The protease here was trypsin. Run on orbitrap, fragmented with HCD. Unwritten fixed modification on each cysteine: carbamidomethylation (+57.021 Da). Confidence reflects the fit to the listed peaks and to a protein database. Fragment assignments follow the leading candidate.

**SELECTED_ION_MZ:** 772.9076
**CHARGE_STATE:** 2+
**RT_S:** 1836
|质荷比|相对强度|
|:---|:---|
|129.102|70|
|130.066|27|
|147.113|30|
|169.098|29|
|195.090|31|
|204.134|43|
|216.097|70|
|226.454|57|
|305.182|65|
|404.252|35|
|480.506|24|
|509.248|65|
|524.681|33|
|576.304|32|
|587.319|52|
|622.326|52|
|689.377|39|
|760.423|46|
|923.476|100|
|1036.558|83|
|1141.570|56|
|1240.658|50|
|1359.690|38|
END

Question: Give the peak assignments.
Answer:
ion	m/z
y1 +K	147.113
y2 +G	204.134
y3 +T	305.182
y4 +V	404.252
y6 +GD	576.304
y7 +I	689.377
y8 +A	760.423
y9 +Y	923.476
y10 +I	1036.558
y11^2+ +H	587.319
b2 +TN	216.097
b5 +VGH	509.248
b6 +I	622.326
b11	1141.570
y1-18	129.102
internal GH	195.090

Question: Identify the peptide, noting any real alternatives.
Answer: TNVGHIYAIGDVTGK, near certain